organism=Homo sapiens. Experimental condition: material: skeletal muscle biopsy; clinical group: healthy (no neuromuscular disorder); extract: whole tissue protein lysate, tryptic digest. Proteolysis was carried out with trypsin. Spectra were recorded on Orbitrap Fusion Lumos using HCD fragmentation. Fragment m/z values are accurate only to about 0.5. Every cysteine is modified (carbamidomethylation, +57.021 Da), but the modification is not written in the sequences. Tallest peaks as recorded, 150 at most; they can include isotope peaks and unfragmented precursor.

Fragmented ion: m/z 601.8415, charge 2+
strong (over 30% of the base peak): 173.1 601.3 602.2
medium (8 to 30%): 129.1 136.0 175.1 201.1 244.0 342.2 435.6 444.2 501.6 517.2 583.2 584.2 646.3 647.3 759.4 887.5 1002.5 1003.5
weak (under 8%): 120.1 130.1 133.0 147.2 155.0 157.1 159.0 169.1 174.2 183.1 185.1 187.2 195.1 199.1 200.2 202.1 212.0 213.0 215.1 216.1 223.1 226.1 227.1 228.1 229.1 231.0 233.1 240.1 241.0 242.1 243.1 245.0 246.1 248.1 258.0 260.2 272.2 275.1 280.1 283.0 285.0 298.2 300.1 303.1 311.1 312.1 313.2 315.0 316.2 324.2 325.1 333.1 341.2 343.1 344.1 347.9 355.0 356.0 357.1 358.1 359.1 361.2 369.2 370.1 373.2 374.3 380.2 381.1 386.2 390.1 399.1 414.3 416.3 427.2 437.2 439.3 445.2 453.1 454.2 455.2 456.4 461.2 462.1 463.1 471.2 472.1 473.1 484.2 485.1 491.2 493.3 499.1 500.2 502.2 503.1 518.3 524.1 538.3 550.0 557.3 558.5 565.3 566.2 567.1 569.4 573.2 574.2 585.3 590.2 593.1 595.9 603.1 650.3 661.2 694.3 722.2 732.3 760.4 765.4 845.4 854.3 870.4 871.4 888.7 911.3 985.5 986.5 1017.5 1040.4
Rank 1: SLDQLETLKR
Probability: 99%
Formula: C51H91N15O18 | Monoisotopic mass: 1201.6667 Da | Precursor mass error: +1.5 ppm | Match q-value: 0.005 | Observed mass: 1201.668 Da | Residues the ladder does not order: S1-L2
Ion assignments: 175.1 [y1] | 303.1 [y2] | 416.3 [y3] | 517.2 [y4] | 646.3 [y5] | 759.4 [y6] | 887.5 [y7] | 1002.5 [y8] | 501.6 [y8++] | 201.1 [b2] | 316.2 [b3] | 870.4 [y7-NH3] | 985.5 [y8-NH3] | 183.1 [b2-H2O] | 298.2 [b3-H2O] | 173.1 [a2] | 444.2 [b4 or y7++] | 518.3 [y4 M+1] | 647.3 [y5 M+1] | 760.4 [y6 M+1] | 871.4 [y7-NH3 M+1] | 986.5 [y8-NH3 M+1] | 1003.5 [y8 M+1]